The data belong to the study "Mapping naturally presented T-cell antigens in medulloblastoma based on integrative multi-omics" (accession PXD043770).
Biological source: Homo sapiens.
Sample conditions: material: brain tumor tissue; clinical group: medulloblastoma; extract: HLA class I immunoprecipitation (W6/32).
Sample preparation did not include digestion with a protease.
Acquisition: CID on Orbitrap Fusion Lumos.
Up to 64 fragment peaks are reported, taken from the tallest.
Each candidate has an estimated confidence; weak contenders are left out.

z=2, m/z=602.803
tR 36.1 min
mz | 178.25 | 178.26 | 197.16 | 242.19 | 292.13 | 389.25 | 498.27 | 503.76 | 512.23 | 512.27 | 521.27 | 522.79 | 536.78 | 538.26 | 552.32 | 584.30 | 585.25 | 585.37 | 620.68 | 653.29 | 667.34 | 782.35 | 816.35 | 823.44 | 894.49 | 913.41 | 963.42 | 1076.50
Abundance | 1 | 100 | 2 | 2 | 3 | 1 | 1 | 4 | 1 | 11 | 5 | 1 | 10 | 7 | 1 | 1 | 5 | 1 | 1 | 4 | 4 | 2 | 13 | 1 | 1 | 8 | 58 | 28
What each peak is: 538.26 is y4, 653.29 is y5 +D, 816.35 is y6 +Y, 963.42 is y7 +F, 1076.50 is y8 +I, 242.19 is b2 +KI, 389.25 is b3 +F, 552.32 is b4 +Y, 667.34 is b5 +D, 823.44 is b6 +R, 894.49 is b7 +A, 512.27 is b8^2 +E, 503.76 is b8-NH3^2
Proposed sequence: KIFYDRAEY
Estimated probability: 99%
Modifications: none
Theoretical neutral mass: 1203.5924 Da
Explained intensity: 49%
Taxon: Homo sapiens
Observed mass: 1203.591 Da